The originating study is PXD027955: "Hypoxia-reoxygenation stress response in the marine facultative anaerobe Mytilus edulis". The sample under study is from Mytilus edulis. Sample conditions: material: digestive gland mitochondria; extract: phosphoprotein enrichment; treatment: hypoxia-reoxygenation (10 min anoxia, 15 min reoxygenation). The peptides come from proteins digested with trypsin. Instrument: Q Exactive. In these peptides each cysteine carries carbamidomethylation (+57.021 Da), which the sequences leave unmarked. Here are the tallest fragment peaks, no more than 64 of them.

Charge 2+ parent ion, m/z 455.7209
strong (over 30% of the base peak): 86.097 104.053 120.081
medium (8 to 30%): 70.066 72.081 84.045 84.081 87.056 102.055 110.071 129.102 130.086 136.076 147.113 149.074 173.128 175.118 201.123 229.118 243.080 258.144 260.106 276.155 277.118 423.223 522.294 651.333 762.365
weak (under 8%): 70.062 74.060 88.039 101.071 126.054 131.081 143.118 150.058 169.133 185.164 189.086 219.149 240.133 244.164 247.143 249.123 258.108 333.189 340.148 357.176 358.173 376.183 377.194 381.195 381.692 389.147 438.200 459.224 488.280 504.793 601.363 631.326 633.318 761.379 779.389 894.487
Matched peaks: 72.081 imm V, 84.045 imm E-H2O, 84.081 imm K-NH3, 101.071 imm Q, 102.055 imm E, 104.053 imm M, 120.081 imm F, 129.102 y(1)-H2O+, 130.086 y(1)-NH3+, 147.113 y(1)+, 201.123 internal EV-CO, 219.149 internal VF-CO, 229.118 internal EV, 243.080 b(2)-NH3+, 247.143 internal VF, 249.123 internal FE-CO, 258.108 internal QE, 258.144 y(2)-H2O+, 260.106 b(2)+, 276.155 y(2)+, 277.118 internal FE, 357.176 internal QEV, 358.173 internal EVF-H2O, 376.183 internal EVF, 381.195 y(6)-H2O++, 389.147 b(3)+, 423.223 y(3)+, 522.294 y(4)+, 633.318 y(5)-H2O+, 651.333 y(5)+, 761.379 y(6)-H2O+, 762.365 y(6)-NH3+, 779.389 y(6)+
Best match: MQEVFEK (prob. 0.99)
PTMs: none | Intensity explained: 67% | Backbone bonds with an ion: 6 of 6 | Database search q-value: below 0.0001 | Protein match: PAT complex subunit CCDC47 (MEDL_14961, A0A8S3QXI2) | Protein's organism: Mytilus edulis | Order not fixed by the main ion series: none